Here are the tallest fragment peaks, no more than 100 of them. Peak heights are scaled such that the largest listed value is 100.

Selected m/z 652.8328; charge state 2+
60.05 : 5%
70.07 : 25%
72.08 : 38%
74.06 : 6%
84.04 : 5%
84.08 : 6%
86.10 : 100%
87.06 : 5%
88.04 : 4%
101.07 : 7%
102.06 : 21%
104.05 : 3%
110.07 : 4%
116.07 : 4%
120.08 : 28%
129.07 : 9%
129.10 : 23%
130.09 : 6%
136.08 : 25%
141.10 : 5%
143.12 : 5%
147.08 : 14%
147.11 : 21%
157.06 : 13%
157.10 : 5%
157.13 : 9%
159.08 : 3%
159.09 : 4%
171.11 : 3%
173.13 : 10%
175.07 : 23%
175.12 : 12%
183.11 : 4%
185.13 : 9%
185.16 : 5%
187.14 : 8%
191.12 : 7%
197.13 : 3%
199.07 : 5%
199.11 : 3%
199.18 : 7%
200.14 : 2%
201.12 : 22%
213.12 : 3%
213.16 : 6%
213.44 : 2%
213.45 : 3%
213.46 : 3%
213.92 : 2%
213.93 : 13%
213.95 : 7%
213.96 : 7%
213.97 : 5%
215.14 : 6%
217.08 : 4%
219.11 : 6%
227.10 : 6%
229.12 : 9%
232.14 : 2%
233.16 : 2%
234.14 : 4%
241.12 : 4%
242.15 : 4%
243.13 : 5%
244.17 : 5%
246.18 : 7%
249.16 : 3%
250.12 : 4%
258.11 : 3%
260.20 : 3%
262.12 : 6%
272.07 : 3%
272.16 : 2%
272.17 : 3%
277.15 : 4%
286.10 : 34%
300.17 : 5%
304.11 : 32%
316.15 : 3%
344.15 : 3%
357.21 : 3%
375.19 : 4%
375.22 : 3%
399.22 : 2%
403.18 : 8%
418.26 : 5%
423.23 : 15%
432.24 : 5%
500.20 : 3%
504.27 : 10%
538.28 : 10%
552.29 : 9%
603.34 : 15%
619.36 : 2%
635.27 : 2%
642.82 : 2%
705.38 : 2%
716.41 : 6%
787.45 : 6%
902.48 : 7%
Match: SSEVDALVEEVK
Conf.: confident, 99%
Chemical formula: C55H93N13O23
Theoretical neutral mass: 1303.6507 Da
Precursor error: +0.2 ppm
Cleavages seen: 10 of 11
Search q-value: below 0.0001
Fragment assignments: 147.11 y(1), 246.18 y(2), 375.22 y(3), 504.27 y(4), 603.34 y(5), 716.41 y(6), 787.45 y(7), 902.48 y(8), 175.07 b(2), 304.11 b(3), 403.18 b(4), 129.10 y(1)-H2O, 130.09 y(1)-NH3, 357.21 y(3)-H2O, 157.06 b(2)-H2O, 286.10 b(3)-H2O, 500.20 b(5)-H2O, 60.05 a(1), 147.08 a(2), 375.19 a(4), 157.13 int. AL-CO, 185.13 int. AL, 185.16 int. LV-CO, 199.07 int. SE-H2O, 201.12 int. EV-CO, 213.16 int. LV, 217.08 int. SE, 229.12 int. EV, 316.15 int. SEV, 344.15 int. EVD, 399.22 int. VDAL, 72.08 Imm-V, 84.04 Imm-E-H2O, 84.08 Imm-K-NH3, 86.10 Imm-L/I, 88.04 Imm-D, 102.06 Imm-E

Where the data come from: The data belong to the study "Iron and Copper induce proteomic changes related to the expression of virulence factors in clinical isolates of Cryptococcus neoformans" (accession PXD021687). The specimen is from Cryptococcus neoformans VNI. Sample details: strain: clinical isolate 2807 (VNI); material: cytoplasmic protein extract of yeast cells; medium: minimal medium. Proteins were subjected to digestion with trypsin. MS instrument: Q Exactive HF.